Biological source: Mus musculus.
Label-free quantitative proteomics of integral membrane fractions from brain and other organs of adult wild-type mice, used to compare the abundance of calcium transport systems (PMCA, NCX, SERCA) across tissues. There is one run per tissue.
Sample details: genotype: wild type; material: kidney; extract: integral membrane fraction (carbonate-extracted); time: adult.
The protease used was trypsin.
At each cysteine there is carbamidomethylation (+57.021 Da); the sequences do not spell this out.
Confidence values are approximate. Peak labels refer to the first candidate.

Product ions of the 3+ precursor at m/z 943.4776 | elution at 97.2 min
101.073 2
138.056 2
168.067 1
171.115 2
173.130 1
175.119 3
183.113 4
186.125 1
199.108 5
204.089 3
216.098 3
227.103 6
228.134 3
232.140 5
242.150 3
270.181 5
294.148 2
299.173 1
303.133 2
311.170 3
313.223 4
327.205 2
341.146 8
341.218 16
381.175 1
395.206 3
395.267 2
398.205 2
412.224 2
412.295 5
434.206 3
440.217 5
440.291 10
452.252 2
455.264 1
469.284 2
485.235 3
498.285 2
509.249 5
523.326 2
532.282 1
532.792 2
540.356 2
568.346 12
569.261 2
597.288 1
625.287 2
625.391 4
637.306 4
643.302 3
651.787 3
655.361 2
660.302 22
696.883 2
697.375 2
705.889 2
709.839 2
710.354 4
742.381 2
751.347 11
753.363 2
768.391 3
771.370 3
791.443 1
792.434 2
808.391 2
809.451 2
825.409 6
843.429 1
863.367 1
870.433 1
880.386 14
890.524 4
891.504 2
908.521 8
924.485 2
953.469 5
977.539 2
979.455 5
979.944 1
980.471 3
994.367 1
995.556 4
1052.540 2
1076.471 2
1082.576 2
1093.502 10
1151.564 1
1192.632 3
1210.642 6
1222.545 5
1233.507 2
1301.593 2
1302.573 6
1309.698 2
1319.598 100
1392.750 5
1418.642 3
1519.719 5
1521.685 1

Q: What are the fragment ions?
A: {"y1 +R": 175.119, "y2 +G": 232.140, "y3 +Y": 395.206, "y4 +N": 509.249, "y5 +Q": 637.306, "y6 +N": 751.347, "y7 +E": 880.386, "y8 +V": 979.455, "y9 +N": 1093.502, "y10 +E": 1222.545, "y11 +P": 1319.598, "y11^2+": 660.302, "y12^2+ +V": 709.839, "y13 +T": 1519.719, "b3 +VGL": 270.181, "b4 +A": 341.218, "b5 +V": 440.291, "b6 +Q": 568.346, "b9 +GPS": 809.451, "b10 +V": 908.521, "b11 +S": 995.556, "b12 +S": 1082.576, "b13 +Q": 1210.642, "b14 +V": 1309.698, "y7-NH3": 863.367, "y9-NH3": 1076.471, "y11-H2O": 1301.593, "y11-NH3": 1302.573, "y11-NH3^2+": 651.787, "b9-H2O": 791.443, "b9-NH3": 792.434, "b10-NH3": 891.504, "b11-H2O": 977.539, "b13-H2O": 1192.632, "b15-H2O": 1392.750, "a4": 313.223, "a5": 412.295, "PE-CO internal": 199.108, "SQ internal": 216.098, "PE internal": 227.103, "VQ internal": 228.134, "GLA internal": 242.150, "AVQ internal": 299.173, "SSQ internal": 303.133, "PEN internal": 341.146, "VPEN internal": 440.217}

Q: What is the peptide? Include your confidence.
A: VGLAVQGPSVSSQVTVPENVENQNYGR [high]

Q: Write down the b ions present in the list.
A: b3, b4, b5, b6, b9, b10, b11, b12, b13 and b14.

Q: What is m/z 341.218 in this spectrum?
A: What appears at m/z 341.218 is b4, namely the first 4 residues (VGLA), charge 1+.

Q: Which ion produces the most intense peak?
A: The peak at m/z 1319.598 belongs to y11, i.e. the last 11 residues (PENVENQNYGR), charge 1+.